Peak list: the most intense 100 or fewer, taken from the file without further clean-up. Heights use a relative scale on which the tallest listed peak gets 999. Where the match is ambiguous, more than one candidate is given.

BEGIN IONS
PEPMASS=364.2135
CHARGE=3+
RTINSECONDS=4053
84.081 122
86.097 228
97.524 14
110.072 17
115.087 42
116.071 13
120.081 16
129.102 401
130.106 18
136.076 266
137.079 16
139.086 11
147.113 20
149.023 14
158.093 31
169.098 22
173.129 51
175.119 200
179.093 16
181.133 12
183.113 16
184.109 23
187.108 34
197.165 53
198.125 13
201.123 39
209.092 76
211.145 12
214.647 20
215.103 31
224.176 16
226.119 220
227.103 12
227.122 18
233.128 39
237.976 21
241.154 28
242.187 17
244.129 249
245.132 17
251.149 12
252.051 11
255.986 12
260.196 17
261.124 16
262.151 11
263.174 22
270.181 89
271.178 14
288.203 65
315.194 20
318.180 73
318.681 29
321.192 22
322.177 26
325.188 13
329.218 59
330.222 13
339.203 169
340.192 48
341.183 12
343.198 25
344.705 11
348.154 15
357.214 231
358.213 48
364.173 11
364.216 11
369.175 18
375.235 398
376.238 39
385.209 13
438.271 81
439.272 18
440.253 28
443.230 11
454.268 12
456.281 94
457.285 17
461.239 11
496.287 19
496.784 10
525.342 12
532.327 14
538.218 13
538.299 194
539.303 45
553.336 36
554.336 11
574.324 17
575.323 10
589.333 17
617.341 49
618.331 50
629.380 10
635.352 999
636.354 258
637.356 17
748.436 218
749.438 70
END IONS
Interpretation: VDKLPYSIR
ID confidence: 99%
Competing matches: none in contention
Modifications: none | Calculated monoisotopic mass: 1089.6182 Da | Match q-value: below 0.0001 | Neutral mass: 1089.619 Da | Order taken from the database: none
Interpreted peaks:
175.119 → y1
288.203 → y2
375.235 → y3
538.299 → y4
635.352 → y5
318.180 → y5(2+)
748.436 → y6
496.287 → y8(2+)
215.103 → b2
343.198 → b3
456.281 → b4
553.336 → b5
158.093 → y1-NH3
271.178 → y2-NH3
617.341 → y5-H2O
618.331 → y5-NH3
325.188 → b3-H2O
438.271 → b4-H2O
187.108 → a2
525.342 → a5
364.216 → prec(3+)
173.129 → int(SI-CO)
183.113 → int(SI-H2O)
201.123 → int(SI)
211.145 → int(LP)
233.128 → int(PY-CO)
242.187 → int(KL)
244.129 → int(DK)
261.124 → int(PY)
348.154 → int(PYS)
357.214 → int(DKL)
454.268 → int(DKLP)
461.239 → int(LPYS)
84.081 → imm. K-NH3
86.097 → imm. L/I
136.076 → imm. Y
137.079 → imm. Y+i
245.132 → int(DK)+i
318.681 → y5(2+)+i
358.213 → int(DKL)+i
376.238 → y3+i
439.272 → b4-H2O+i
457.285 → b4+i
496.784 → y8(2+)+i
539.303 → y4+i
554.336 → b5+i
636.354 → y5+i
637.356 → y5+2i
749.438 → y6+i

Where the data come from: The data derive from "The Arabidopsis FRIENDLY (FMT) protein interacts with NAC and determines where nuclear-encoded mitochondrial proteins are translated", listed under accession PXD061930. The sample under study is from Arabidopsis thaliana. Sample details: material: seedlings; time: 8 days growth, 6 h biotin labelling; medium: liquid medium; extract: streptavidin-purified biotinylated proteins, on-bead trypsin digest. Peptides were produced with trypsin as the protease. Instrument: Q Exactive Plus.